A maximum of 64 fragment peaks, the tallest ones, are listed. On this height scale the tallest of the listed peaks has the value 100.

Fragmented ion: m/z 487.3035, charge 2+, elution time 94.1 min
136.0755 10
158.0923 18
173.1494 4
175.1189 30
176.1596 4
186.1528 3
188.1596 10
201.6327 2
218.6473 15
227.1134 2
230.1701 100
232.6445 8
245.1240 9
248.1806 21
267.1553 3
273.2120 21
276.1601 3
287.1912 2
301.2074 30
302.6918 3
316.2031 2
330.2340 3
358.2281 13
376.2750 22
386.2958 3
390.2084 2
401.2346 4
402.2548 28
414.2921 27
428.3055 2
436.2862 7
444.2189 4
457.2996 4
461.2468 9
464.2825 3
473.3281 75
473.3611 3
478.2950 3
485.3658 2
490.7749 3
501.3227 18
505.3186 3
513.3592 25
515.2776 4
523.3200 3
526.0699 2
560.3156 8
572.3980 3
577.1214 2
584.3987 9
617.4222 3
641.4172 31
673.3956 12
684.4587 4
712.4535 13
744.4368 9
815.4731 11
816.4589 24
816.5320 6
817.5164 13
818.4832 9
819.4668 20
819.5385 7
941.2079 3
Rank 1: [TMT6plex]-ALVAGASR
Reliability: confident, 99%
Competing matches: none found
Modified residues: a TMT 6/10/11-plex tag on the N-terminus | Molecular formula: C39[13C]4H77N12[15N]O12 | Calculated monoisotopic mass: 972.5919 Da | Error: +0.5 ppm | Explained intensity: 47% | Cleavages seen: 7 of 7 | Source protein: Antigen peptide transporter 2 (TAP2, Q03519) | Protein positions: 81-88 | Neutral mass: 972.592 Da
Matched peaks:
175.1189	y1
390.2084	y4
461.2468	y5
560.3156	y6
673.3956	y7
301.2074	b1
414.2921	b2
513.3592	b3
584.3987	b4
641.4172	b5
712.4535	b6
158.0923	y1-NH3
245.1240	y2-NH3
444.2189	y5-NH3
273.2120	a1
386.2958	a2
485.3658	a3
684.4587	a6
478.2950	parent-H2O^2
230.1701	intact tag

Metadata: organism=Homo sapiens. Recorded for this sample: material: lung tissue; clinical group: never-smoker lung adenocarcinoma without EGFR or ALK alteration; extract: tryptic peptides, high-pH reversed-phase fraction, global proteome; fraction: 9. Peptides were generated by digestion with trypsin. MS2 spectra: HCD, acquired on Q Exactive.